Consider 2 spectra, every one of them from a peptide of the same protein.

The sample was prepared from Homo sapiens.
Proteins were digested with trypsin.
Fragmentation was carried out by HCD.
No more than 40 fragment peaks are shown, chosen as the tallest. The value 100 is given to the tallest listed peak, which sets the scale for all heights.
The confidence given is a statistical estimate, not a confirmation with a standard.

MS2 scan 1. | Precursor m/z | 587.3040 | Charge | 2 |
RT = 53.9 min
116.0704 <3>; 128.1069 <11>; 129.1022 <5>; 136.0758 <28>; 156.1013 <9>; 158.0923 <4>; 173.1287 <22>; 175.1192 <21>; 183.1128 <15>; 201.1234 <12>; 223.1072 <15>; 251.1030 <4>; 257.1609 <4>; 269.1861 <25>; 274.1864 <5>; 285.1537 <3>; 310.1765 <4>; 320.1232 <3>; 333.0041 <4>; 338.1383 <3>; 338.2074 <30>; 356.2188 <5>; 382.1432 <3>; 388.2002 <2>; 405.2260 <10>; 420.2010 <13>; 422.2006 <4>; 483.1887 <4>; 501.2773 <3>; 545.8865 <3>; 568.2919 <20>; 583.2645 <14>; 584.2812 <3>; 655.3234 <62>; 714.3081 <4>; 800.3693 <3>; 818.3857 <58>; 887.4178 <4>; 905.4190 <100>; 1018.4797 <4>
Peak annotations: {"y1 +R": 175.1192, "y2 +V": 274.1864, "y3 +M": 405.2260, "y4 +Y": 568.2919, "y5 +S": 655.3234, "y6 +Y": 818.3857, "y7 +S": 905.4190, "b1 +(+42.01)-L": 156.1013, "b2 +I": 269.1861, "b3 +S": 356.2188, "y1-NH3": 158.0923, "y2-NH3": 257.1609, "y3-NH3": 388.2002, "y6-H2O": 800.3693, "b3-H2O": 338.2074, "a1": 128.1069, "internal-IS-CO": 173.1287, "internal-IS-H2O": 183.1128, "internal-IS": 201.1234, "internal-SY-CO": 223.1072, "internal-SY": 251.1030, "internal-SYM": 382.1432, "immonium Y": 136.0758}
Top candidate: (+42.01)-LISYSYMVR [0.99]

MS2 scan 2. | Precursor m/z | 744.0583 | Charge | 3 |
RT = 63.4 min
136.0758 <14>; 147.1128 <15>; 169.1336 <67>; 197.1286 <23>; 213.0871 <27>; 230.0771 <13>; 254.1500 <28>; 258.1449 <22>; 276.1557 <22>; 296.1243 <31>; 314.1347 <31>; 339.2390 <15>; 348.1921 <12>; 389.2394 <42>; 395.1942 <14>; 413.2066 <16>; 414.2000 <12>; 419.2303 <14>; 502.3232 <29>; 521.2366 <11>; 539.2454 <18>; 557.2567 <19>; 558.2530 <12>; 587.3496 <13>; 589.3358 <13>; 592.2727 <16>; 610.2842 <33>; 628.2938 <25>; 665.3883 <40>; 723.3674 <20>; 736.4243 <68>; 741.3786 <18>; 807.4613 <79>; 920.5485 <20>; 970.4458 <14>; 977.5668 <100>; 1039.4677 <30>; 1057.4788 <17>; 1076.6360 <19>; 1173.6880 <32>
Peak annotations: {"y1 +K": 147.1128, "y2 +E": 276.1557, "y3 +L": 389.2394, "y4 +I": 502.3232, "y5 +Y": 665.3883, "y6 +A": 736.4243, "y7 +A": 807.4613, "y8 +L": 920.5485, "y9 +G": 977.5668, "y10 +V": 1076.6360, "y11 +P": 1173.6880, "y11^2": 587.3496, "b2 +PD": 213.0871, "b3 +T": 314.1347, "b4 +V": 413.2066, "b6 +GS": 557.2567, "b7 +A": 628.2938, "b8 +L": 741.3786, "b10 +ND": 970.4458, "b11 +S": 1057.4788, "y2-H2O": 258.1449, "b3-H2O": 296.1243, "b4-H2O": 395.1942, "b6-H2O": 539.2454, "b7-H2O": 610.2842, "b8-H2O": 723.3674, "b11-H2O": 1039.4677, "internal-PV-CO": 169.1336, "internal-PV": 197.1286, "internal-ND": 230.0771, "internal-PVG": 254.1500, "internal-AYI": 348.1921, "internal-ALND": 414.2000, "internal-LAAY": 419.2303, "immonium Y": 136.0758}
Top candidate: PDTVGSALNDSPVGLAAYILEK [0.99]

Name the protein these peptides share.
Epoxide hydrolase 1 (EPHX1, P07099).

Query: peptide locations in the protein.
PDTVGSALNDSPVGLAAYILEK (307-328), LISYSYMVR (420-428).

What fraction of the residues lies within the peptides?
Residues covered: 31; residues in the protein: 455; coverage: 7%.